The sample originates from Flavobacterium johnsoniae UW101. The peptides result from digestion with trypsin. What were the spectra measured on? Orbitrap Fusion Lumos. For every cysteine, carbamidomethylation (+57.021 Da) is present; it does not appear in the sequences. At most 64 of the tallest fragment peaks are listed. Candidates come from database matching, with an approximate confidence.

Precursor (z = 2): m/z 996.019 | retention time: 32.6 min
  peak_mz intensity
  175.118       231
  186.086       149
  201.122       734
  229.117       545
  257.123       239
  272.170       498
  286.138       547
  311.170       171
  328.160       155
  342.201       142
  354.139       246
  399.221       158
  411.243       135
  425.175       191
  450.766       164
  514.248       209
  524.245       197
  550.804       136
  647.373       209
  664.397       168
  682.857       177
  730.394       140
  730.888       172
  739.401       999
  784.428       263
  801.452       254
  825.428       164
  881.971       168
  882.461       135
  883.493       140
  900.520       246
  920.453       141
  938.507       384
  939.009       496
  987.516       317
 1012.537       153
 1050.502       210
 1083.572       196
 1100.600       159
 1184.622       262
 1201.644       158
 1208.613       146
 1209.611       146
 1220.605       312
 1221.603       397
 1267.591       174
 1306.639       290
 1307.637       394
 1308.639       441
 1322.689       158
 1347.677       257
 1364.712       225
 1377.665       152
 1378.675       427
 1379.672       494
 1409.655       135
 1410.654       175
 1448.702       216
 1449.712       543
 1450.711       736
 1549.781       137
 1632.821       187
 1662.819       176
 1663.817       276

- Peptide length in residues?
  17 residues long.

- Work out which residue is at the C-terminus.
  It is arginine (R).

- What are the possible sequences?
  DIIGDIYTAEVHHVRPR
Confidence: very high, 99%
Competing matches: none

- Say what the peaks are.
  739.401	y12++
201.122	a2
286.138	int IGD
229.117	b2
272.170	y2
939.009	y16++ isotope
938.507	y16++
987.516	prec-NH3++
784.428	y6-NH3
1184.622	y10-NH3
1347.677	y11-NH3
801.452	y6
900.520	y7
175.118	y1
1364.712	y11
647.373	y5-NH3
514.248	b5
1083.572	y9-NH3
1632.821	y14-NH3
682.857	y11++
730.888	y12-NH3++
881.971	y15++
664.397	y5
825.428	y14++
1100.600	y9
1201.644	y10
399.221	b4
1012.537	y8-NH3
342.201	b3
883.493	y7-NH3
730.394	y12-H2O++
550.804	y9++
411.243	y3-NH3